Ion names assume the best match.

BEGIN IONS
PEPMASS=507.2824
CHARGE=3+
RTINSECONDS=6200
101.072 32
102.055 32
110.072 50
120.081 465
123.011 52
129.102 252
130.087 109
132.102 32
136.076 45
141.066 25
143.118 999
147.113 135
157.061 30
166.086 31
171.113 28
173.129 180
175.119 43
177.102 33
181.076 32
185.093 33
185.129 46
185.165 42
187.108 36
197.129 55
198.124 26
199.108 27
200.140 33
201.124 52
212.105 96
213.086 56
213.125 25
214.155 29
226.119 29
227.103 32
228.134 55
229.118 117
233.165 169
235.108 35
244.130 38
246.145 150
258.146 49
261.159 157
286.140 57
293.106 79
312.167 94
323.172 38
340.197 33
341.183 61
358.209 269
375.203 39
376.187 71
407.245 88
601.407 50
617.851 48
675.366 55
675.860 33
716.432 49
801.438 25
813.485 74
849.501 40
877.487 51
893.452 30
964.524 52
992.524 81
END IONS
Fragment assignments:
y1	147.113
y2	261.159
y3	358.209
y10^2	617.851
y11^2	675.366
b1	171.113
b2	286.140
y1-H2O	129.102
y1-NH3	130.087
y2-NH3	244.130
y3-H2O	340.197
y3-NH3	341.183
a1	143.118
a2	258.146
internal TV-CO	173.129
internal VP	197.129
internal TV	201.124
internal PN	212.105
internal DFL	376.187
imm. F	120.081
imm. Y	136.076
Likeliest peptide: (+57.02)-LDFLRPYTVPNK
Confidence: 40%
Could also be: anything else - 60%

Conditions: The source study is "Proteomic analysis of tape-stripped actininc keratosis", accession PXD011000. Sample species: Homo sapiens. Sample details: material: skin stratum corneum (tape strip); clinical group: actinic keratosis lesion. Digestion was done with trypsin. Instrument: Q Exactive, HCD.